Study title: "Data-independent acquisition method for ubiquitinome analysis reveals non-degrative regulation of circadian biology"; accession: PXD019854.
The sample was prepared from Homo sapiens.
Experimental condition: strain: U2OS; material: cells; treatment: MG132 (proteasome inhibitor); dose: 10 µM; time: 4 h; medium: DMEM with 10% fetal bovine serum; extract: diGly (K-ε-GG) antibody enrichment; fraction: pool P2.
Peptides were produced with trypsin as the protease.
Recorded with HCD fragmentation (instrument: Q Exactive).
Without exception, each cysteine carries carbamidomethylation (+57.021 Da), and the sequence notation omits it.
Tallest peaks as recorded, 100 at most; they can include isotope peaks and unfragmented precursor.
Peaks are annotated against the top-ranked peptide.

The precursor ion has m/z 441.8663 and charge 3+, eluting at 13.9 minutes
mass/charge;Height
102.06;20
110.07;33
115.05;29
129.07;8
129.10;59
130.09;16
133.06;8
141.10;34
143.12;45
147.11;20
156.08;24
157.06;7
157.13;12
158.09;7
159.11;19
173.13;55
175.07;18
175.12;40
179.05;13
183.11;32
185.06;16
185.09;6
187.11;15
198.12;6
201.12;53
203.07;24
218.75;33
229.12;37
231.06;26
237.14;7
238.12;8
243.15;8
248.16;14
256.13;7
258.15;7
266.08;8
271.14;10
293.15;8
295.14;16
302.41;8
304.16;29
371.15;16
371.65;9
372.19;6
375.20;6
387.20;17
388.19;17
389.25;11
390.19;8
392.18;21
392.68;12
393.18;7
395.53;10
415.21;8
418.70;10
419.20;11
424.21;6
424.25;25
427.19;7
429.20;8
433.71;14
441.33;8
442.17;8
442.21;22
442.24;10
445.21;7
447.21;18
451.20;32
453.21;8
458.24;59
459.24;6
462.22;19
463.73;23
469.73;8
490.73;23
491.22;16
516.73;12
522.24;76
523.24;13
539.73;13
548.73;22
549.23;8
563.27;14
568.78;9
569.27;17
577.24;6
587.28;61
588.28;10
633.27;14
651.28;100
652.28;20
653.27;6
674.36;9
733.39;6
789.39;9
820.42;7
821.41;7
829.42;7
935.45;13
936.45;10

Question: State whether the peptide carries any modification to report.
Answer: Yes, modified as follows: a diglycine remnant of ubiquitin on K5 and oxidation on M8.

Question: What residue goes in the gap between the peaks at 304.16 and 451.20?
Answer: For a gap of 147.04, the match is methionine (M) with oxidation, with residue mass 147.04.

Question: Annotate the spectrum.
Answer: 102.06 imm. E, 158.09 y1-NH3, 175.12 y1, 201.12 a2, 229.12 b2, 304.16 y2, 387.20 y3-CH4SO, 415.21 y6-CH4SO^2, 427.19 internal DSK[GG]-H2O, 445.21 internal DSK[GG], 447.21 y6^2, 451.20 y3, 458.24 y4-CH4SO, 459.24 y4-CH4SO isotope, 490.73 y7^2, 491.22 y7^2 isotope, 522.24 y4, 523.24 y4 isotope, 539.73 y8-NH3^2, 587.28 y5-CH4SO, 588.28 y5-CH4SO isotope, 633.27 y5-H2O, 651.28 y5, 652.28 y5 isotope, 829.42 y6-CH4SO

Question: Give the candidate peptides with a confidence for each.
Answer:
- IDDSK[GG]EAM[Oxidation]ER - confident, 99%

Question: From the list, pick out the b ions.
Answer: b2.

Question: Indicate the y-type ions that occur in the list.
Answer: y1, y2, y3, y4, y5, y6 and y7.